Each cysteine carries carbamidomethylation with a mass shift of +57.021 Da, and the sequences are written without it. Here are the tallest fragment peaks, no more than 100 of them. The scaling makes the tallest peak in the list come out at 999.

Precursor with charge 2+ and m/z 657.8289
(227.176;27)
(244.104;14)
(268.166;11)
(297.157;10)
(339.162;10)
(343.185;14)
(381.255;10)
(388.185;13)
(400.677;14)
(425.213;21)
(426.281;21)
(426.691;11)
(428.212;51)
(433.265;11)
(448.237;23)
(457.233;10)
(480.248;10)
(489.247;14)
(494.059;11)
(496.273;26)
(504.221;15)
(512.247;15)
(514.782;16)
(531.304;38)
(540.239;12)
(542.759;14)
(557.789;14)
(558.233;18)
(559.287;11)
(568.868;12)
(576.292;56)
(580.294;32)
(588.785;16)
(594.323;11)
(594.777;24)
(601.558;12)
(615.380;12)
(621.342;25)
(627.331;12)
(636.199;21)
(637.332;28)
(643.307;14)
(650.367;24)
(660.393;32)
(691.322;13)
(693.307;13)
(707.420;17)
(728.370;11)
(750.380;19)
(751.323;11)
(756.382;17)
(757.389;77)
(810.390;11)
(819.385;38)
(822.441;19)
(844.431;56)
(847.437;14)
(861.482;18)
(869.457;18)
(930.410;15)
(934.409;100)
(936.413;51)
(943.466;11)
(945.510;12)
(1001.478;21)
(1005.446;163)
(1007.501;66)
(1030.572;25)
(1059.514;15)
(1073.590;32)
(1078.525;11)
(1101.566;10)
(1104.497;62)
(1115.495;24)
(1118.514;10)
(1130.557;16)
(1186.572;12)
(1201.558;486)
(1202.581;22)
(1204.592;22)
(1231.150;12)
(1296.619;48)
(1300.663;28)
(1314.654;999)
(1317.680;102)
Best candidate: LPVADQDQCIR
Probability correct: 99%
Formula: C54H91N17O19S
Monoisotopic mass: 1313.6398 Da
Precursor error: +2.6 ppm
Bond coverage: 8 of 10
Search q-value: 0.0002
Protein match: Haptoglobin (HP, P00738)
Position in protein: 301-311
Measured neutral mass: 1313.643 Da
Cleavage: one end was not made by the enzyme
Order not shown by the fragments: C9-R11
Peak annotations: 1314.654 precursor; 1201.558 y(10); 1005.446 y(8); 934.409 y(7); 1104.497 y(9); 576.292 y(4); 819.385 y(6); 496.273 b(5); 448.237 y(3); 691.322 y(5); 268.166 int PVA; 381.255 b(4)

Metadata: The biological material was derived from Homo sapiens. Digestion: trypsin. The experiment used maXis as its mass spectrometer.